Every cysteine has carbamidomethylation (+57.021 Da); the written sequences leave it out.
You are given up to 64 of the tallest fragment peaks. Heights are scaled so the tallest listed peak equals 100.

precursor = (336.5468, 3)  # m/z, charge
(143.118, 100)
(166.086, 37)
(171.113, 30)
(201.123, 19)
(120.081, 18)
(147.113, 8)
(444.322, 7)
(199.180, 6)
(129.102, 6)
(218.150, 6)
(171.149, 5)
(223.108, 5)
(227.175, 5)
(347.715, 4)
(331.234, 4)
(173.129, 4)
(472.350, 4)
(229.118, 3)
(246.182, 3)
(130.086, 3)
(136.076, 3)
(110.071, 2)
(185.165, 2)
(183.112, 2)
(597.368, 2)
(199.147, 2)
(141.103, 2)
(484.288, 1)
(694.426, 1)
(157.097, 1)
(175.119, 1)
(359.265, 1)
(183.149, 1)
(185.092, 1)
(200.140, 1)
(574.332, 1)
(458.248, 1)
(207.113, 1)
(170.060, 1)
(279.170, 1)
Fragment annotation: y1 +K (147.113); y2 +V (246.182); y4 +TH (484.288); y5 +L (597.368); y6 +P (694.426); y6^2 (347.715); b2 +IL (227.175); y1-H2O (129.102); y1-NH3 (130.086); a2 (199.180); immonium H (110.071)
Top candidate: ILSPLTHVK (0.90)
Formula: C47H82N12O12
Calculated mass: 1006.6175 Da
Intensity explained: 14%
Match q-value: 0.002
Precursor neutral mass: 1006.619 Da
Peptide ends: one end was not made by the enzyme
Residues whose order the peaks leave open: T6-H7

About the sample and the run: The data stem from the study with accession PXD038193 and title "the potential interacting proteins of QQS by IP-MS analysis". In terms of species, the sample is from Arabidopsis thaliana. Conditions of this sample: material: anthers; time: flower stage 12-15; genotype: QQS overexpression (35S:QQS-Flag); extract: anti-FLAG immunoprecipitation. The digest was prepared with trypsin. Instrument: LTQ, HCD.